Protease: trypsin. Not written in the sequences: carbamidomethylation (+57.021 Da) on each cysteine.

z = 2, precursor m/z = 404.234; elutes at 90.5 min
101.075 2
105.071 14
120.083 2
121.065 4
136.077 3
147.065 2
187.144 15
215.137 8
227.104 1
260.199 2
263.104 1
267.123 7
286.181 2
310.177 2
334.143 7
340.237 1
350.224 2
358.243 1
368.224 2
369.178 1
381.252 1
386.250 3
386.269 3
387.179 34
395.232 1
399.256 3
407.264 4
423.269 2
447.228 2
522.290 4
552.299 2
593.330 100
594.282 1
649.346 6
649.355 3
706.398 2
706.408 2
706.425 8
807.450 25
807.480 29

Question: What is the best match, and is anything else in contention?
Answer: TLADFLK (probable, 95%)

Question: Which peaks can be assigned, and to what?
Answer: 120.083 is F immonium; 187.144 is a(2); 215.137 is b(2); 260.199 is y(2); 263.104 is int DF; 286.181 is b(3); 395.232 is p-H2O++; 407.264 is y(3); 522.290 is y(4); 593.330 is y(5); 706.408 is y(6)